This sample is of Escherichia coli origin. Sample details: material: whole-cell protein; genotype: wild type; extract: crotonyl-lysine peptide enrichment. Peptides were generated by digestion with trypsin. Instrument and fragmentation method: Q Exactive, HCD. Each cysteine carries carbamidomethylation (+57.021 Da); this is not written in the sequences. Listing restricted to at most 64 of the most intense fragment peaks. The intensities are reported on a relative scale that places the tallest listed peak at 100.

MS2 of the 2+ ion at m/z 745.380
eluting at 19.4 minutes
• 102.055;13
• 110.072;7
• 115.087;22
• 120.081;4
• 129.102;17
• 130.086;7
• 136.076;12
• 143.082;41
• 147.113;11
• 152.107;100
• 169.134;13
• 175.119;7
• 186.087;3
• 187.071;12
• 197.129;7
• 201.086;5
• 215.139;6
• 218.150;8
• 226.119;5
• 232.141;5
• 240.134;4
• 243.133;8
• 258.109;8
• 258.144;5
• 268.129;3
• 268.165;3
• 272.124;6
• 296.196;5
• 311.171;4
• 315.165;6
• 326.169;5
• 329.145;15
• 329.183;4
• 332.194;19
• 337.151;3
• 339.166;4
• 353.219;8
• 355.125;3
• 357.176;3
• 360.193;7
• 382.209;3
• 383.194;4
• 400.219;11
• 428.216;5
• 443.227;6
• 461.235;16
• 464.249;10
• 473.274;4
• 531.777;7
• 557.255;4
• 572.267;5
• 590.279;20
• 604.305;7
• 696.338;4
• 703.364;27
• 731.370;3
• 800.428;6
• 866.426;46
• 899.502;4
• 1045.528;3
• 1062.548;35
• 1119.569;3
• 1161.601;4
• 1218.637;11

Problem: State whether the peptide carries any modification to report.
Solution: Yes, the following: crotonylation on K6.

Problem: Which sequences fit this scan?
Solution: AAEGVK(+68.03)YLEENAK (confidence 0.90)

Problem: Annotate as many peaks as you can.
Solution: immonium E (102.055) | a2 (115.087) | y1-H2O (129.102) | y1-NH3 (130.086) | immonium Y (136.076) | b2 (143.082) | y1 (147.113) | internal-NA (186.087) | internal-EG (187.071) | internal-AE (201.086) | internal-LE-CO (215.139) | y2 (218.150) | internal-LE (243.133) | internal-AEG (258.109) | b3 (272.124) | internal-VK(+68.03) (296.196) | y3-NH3 (315.165) | b4 (329.145) | y3 (332.194) | internal-GVK(+68.03) (353.219) | internal-AEGV (357.176) | internal-K(+68.03)Y (360.193) | a5 (400.219) | b5 (428.216) | y4-H2O (443.227) | y4 (461.235) | internal-K(+68.03)YL (473.274) | y8^2 (531.777) | y5-H2O (572.267) | y5 (590.279) | y6 (703.364) | y7 (866.426) | y8-NH3 (1045.528) | y8 (1062.548) | y10 (1218.637)